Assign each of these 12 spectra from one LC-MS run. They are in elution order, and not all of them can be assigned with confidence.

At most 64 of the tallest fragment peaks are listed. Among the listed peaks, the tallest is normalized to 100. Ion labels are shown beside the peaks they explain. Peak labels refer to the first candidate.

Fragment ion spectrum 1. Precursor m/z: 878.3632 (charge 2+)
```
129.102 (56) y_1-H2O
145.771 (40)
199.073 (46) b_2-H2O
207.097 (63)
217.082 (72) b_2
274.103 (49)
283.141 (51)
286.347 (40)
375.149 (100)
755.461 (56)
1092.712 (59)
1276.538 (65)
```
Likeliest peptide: TDYNEHADDNYDRK (very low)

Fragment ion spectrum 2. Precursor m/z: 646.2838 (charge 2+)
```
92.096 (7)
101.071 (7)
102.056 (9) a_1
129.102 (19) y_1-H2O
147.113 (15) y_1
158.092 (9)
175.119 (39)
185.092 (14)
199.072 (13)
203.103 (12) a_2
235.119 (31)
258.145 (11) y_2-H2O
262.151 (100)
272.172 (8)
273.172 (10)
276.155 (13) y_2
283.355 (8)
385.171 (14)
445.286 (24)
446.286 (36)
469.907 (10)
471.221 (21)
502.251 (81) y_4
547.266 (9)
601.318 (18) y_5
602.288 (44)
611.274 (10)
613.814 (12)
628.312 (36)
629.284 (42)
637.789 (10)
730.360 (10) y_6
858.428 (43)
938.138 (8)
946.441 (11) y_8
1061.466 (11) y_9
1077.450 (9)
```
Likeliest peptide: ETDSEEVPEEK (high)
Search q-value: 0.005

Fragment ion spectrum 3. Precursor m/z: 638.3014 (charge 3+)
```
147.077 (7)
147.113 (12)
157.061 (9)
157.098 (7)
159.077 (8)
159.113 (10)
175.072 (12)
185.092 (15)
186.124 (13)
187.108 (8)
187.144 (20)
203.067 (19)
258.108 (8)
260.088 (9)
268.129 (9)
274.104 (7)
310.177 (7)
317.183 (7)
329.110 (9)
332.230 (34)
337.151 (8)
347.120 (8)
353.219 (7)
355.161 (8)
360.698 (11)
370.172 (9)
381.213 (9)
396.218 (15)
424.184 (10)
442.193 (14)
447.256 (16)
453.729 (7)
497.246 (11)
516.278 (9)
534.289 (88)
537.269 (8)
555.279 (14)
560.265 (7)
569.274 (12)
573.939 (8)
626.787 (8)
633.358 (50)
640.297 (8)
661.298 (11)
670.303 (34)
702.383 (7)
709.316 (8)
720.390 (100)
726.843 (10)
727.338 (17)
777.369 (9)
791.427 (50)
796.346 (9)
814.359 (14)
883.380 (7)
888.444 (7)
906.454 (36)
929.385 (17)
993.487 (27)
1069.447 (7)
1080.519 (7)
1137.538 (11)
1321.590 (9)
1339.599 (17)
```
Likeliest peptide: unidentified

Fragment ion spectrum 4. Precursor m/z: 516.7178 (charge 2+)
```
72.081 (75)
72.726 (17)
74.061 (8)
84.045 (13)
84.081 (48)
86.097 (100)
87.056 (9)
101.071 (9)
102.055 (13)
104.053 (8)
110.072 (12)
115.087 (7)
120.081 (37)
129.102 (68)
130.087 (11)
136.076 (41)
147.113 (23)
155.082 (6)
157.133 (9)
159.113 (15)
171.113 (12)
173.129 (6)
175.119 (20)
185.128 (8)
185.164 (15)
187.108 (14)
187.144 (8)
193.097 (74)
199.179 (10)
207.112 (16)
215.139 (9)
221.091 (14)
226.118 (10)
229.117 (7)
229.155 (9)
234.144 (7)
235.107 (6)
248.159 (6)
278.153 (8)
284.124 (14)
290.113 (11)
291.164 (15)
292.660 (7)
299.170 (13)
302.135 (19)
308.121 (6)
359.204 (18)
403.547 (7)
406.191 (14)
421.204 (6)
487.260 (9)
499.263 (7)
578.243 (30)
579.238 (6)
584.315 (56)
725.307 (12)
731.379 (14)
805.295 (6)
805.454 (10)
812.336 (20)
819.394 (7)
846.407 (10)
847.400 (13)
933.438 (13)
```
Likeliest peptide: no reliable match
A peptide near this m/z would explain some peaks: VSDFPQPSR (2+, m/z 516.76): y_1 175.12, b_2 187.11, b_3 302.14, y_3 359.20, y_4 487.26, y_5 584.32, y_6 731.38, y_7 846.41, y_8 933.44

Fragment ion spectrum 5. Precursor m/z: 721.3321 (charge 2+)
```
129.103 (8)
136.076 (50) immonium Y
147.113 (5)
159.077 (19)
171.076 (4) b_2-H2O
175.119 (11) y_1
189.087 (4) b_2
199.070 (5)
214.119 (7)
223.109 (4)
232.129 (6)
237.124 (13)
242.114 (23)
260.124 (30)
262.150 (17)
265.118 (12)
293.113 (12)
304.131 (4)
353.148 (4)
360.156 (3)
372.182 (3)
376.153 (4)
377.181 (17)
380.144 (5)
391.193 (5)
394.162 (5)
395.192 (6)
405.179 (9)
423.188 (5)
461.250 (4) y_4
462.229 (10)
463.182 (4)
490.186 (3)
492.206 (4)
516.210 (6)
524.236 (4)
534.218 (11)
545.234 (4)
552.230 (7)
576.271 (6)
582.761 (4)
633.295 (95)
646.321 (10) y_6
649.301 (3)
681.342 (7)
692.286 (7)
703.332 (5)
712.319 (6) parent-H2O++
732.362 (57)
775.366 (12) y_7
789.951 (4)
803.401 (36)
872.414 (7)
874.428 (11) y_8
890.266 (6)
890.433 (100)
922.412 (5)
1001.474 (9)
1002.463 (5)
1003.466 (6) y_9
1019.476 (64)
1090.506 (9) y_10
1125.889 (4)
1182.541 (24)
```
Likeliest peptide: STYSEVEGQANTR (high)
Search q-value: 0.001

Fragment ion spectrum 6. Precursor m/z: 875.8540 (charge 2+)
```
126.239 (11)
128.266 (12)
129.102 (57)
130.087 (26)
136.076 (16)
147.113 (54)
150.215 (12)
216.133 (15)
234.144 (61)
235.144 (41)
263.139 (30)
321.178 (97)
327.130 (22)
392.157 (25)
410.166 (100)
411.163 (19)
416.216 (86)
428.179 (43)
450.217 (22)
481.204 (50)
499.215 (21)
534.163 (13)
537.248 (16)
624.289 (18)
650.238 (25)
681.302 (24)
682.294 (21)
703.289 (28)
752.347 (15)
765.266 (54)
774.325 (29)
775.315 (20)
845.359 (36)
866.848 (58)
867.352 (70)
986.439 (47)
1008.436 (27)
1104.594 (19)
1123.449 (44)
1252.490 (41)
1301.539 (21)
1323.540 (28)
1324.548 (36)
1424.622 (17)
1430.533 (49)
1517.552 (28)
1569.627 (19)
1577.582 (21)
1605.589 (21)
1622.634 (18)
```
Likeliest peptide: none found

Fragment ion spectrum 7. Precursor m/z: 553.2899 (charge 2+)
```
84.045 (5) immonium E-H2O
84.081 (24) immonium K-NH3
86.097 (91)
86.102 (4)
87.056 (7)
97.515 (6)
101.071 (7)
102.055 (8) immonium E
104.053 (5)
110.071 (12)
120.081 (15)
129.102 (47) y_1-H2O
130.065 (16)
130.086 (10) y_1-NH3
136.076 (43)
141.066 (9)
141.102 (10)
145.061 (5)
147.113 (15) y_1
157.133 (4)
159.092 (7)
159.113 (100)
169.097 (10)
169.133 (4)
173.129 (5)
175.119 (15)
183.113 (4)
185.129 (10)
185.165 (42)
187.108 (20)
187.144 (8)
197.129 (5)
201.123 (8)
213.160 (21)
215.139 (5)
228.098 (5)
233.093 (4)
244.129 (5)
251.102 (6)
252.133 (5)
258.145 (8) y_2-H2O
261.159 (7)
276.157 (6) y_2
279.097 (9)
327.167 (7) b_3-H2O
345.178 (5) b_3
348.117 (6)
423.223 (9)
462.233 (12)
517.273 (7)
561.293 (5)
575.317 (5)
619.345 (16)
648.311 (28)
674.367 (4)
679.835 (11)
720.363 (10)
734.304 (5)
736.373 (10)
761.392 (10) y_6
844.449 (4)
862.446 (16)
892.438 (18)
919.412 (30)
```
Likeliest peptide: TDKEVEKEK (very low) or KDTEIKDEK (very low)

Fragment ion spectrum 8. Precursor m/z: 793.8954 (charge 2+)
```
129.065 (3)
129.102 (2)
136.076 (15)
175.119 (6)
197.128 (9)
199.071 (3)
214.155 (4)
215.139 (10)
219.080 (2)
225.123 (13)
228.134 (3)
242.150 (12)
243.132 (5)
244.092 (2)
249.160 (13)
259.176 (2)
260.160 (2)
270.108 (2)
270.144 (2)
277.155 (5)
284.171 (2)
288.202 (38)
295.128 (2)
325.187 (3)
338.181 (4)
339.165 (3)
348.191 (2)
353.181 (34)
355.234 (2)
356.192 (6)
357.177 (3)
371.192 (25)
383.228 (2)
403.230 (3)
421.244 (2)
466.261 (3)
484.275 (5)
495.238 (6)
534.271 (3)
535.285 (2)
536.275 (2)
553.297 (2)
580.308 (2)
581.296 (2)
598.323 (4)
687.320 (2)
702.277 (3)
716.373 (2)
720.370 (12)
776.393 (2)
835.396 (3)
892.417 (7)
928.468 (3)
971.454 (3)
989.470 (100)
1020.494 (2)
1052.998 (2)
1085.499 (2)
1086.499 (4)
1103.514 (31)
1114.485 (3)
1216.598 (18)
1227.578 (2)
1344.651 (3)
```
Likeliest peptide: no confident match

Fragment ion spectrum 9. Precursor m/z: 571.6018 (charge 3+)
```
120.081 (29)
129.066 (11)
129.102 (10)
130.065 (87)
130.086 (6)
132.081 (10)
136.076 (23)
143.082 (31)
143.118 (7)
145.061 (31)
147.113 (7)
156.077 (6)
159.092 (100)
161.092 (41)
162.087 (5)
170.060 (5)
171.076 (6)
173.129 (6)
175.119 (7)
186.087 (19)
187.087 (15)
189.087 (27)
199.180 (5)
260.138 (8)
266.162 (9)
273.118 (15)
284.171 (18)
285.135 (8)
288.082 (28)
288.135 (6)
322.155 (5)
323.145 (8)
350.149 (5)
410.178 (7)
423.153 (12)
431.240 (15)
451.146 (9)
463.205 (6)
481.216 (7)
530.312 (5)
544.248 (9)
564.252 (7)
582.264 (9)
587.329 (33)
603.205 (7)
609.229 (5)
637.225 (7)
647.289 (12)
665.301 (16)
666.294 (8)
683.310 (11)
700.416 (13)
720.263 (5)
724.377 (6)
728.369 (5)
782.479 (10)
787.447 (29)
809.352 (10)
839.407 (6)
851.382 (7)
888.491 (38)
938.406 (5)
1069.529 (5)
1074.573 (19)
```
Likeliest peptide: no peptide assigned

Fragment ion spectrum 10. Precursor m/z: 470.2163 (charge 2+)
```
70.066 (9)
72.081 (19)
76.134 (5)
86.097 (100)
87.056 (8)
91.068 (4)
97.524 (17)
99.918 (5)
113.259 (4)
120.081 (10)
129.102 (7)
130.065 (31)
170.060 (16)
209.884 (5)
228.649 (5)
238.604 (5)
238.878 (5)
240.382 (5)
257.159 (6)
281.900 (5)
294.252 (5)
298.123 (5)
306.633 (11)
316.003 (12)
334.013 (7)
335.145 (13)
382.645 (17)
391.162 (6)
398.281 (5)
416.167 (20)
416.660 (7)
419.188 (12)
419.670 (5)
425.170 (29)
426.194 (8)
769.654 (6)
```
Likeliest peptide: no peptide assigned

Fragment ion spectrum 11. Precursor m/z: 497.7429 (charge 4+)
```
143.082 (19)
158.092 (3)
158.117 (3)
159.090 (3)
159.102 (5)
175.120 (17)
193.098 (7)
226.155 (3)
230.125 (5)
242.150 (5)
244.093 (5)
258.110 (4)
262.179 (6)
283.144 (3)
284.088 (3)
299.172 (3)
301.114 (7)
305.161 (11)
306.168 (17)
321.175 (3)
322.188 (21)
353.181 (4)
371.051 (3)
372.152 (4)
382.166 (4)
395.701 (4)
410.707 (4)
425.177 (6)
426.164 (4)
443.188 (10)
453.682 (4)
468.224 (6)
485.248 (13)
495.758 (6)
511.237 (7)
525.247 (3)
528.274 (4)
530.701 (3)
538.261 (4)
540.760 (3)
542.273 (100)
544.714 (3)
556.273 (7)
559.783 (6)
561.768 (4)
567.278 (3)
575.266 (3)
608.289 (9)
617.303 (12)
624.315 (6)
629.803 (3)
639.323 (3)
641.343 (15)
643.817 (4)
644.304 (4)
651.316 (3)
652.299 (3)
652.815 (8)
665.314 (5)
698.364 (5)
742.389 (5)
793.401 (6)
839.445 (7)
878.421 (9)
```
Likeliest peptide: no peptide assigned

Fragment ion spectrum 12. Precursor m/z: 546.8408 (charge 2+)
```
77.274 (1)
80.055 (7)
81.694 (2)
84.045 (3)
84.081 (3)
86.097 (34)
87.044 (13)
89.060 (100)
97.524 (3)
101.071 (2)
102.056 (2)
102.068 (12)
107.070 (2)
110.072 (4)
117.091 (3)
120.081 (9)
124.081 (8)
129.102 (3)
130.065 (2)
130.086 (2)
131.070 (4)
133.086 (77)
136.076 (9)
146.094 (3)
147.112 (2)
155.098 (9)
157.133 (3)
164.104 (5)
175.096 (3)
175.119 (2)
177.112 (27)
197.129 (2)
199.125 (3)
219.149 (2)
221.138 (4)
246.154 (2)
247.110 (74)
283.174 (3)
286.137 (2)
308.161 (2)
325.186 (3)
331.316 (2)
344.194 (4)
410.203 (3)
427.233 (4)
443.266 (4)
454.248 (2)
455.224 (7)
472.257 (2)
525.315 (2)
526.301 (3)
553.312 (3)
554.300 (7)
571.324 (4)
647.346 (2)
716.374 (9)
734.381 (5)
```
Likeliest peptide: unknown

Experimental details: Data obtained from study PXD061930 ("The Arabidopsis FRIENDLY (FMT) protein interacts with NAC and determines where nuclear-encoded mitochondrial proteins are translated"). The sample was sourced from Arabidopsis thaliana. The proteins were cleaved with trypsin. The instrument in this experiment was Q Exactive Plus.